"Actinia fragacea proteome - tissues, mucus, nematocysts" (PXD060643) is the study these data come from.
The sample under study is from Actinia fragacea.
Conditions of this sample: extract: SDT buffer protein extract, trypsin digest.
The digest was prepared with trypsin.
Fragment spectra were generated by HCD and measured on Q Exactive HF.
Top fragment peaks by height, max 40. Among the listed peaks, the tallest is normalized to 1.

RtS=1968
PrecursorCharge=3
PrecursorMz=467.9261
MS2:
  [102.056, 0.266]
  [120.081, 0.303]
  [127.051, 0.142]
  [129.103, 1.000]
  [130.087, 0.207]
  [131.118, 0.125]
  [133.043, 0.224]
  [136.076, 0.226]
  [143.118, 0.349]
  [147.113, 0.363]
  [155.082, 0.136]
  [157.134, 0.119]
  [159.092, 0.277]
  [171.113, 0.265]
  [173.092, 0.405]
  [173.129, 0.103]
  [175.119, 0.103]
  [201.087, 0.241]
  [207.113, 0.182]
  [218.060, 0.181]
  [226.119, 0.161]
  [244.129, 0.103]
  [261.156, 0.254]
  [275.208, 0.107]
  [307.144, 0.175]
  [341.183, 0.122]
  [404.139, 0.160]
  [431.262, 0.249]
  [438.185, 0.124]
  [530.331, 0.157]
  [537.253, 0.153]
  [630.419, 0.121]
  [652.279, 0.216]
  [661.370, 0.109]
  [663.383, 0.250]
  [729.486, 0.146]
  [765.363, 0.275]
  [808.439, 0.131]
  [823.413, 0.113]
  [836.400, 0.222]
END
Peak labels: 102.056 -> Imm-E; 129.103 -> y1-H2O; 130.087 -> y1-NH3; 147.113 -> y1; 173.092 -> a2; 201.087 -> b2; 275.208 -> y2; 630.419 -> y5; 729.486 -> y6
Likeliest peptide: AEDSGNVVELIKK
Confidence: 0.90
Modified residues: none
Calculated monoisotopic mass: 1400.7511 Da
Precursor error: +3.8 ppm
Intensity explained: 33%
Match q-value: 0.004
From protein: Integrin beta (LOC116295643, A0A6P8I3A9)
Measured neutral mass: 1400.756 Da
Termini: one end was not made by the enzyme
Stretches of unproven order: A1-E2, D3-V7, E9-I11